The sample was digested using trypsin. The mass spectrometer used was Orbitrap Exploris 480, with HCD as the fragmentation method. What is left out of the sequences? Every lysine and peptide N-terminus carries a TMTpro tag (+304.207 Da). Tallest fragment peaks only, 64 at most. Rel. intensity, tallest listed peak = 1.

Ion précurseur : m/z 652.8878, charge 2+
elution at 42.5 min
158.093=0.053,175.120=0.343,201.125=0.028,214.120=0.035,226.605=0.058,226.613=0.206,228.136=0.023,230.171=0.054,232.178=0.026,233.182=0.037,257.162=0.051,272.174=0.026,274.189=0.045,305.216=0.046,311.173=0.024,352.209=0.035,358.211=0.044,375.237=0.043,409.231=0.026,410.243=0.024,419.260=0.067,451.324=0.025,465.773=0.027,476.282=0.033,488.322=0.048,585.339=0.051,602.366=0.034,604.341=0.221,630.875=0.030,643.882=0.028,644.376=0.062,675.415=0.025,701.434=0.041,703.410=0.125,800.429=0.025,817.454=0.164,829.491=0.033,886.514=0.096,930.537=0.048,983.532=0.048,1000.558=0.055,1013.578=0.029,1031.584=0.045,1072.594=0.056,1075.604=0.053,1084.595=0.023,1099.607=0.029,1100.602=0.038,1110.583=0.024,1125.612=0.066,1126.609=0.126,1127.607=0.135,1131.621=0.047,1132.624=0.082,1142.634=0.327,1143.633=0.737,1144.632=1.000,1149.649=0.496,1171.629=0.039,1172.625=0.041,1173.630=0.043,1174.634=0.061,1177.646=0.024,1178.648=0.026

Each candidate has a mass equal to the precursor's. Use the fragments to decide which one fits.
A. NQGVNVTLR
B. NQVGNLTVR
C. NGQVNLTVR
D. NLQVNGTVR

C, namely NGQVNLTVR.

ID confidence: very high, 99%
Assignments:
- 175.120: y1
- 274.189: y2
- 375.237: y3
- 488.322: y4
- 602.366: y5
- 701.434: y6
- 829.491: y7
- 886.514: y8
- 419.260: b1
- 476.282: b2
- 604.341: b3
- 703.410: b4
- 817.454: b5
- 930.537: b6
- 1031.584: b7
- 158.093: y1-17
- 257.162: y2-17
- 358.211: y3-17
- 585.339: y5-17
- 800.429: b5-17
- 1013.578: b7-18
- 675.415: a4
- 643.882: prec-18^2
- 644.376: prec-17^2
- 305.216: intact tag